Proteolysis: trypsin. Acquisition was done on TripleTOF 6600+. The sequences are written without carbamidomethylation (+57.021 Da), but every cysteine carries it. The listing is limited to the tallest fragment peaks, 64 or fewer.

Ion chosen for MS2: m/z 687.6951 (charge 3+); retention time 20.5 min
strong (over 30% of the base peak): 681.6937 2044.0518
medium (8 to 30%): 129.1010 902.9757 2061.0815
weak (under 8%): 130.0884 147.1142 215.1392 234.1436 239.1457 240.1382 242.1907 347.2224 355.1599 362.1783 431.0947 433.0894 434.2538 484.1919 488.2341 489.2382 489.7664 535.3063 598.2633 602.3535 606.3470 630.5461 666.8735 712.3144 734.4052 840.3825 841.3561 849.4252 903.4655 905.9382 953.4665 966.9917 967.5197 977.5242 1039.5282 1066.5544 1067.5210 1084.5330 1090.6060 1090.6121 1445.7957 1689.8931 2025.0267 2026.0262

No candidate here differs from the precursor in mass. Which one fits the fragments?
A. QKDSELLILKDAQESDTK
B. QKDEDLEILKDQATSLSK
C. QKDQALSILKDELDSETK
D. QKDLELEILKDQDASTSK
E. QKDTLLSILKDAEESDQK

Final answer: B, QKDEDLEILKDQATSLSK.

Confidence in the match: very strong
Annotated peaks:
129.1010	y(1)-H2O
130.0884	y(1)-NH3
147.1142	y(1)
234.1436	y(2)
239.1457	b(2)-H2O
240.1382	b(2)-NH3
347.2224	y(3)
355.1599	b(3)-NH3
434.2538	y(4)
535.3063	y(5)
602.3535	y(11)++
606.3470	y(6)
666.8735	y(12)++
681.6937	prec-H2O+++
712.3144	b(6)-NH3
734.4052	y(7)
840.3825	b(7)-H2O
841.3561	b(7)-NH3
849.4252	y(8)
902.9757	y(16)++
953.4665	b(8)-H2O
966.9917	y(17)++
977.5242	y(9)
1066.5544	b(9)-H2O
1067.5210	b(9)-NH3
1084.5330	b(9)
1090.6121	y(10)
1445.7957	y(13)
1689.8931	y(15)